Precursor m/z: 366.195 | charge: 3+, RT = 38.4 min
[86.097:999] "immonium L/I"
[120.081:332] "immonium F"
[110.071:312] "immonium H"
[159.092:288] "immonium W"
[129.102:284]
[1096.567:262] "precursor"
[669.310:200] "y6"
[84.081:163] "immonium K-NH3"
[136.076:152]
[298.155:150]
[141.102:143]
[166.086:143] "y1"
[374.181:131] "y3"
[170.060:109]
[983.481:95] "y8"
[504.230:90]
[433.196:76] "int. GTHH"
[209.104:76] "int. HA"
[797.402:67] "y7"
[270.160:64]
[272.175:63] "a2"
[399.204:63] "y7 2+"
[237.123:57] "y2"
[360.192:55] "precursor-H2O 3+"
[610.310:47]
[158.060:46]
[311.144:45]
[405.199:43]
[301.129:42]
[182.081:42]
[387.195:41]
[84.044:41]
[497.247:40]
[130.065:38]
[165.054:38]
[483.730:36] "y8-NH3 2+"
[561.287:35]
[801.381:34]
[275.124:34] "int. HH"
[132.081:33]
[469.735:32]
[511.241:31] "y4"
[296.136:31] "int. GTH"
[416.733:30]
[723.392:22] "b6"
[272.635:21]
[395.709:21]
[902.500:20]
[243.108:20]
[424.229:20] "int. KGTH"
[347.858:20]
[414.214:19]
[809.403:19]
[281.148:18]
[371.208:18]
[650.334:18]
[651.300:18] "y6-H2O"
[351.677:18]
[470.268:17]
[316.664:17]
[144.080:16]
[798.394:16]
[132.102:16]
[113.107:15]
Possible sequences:
- LWKGTHHAF: 99%
Mods: none
Formula: C53H73N15O11
Share of listed intensity explained: 65%
Backbone bonds with an ion: 7 of 8
Protein match: Ubiquitin carboxyl-terminal hydrolase 19 (USP19, O94966)
Location: 557-565
Precursor neutral mass: 1095.563 Da

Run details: Sample: Homo sapiens. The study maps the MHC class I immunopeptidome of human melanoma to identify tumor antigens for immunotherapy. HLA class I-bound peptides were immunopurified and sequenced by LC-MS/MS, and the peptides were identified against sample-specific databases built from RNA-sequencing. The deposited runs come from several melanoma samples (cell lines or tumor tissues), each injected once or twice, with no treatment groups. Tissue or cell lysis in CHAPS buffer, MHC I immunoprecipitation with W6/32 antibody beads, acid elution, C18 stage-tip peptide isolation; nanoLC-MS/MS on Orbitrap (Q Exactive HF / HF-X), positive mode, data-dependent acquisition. Recorded for this sample: extract: MHC class I immunoprecipitated peptides. The samples were not digested with a protease.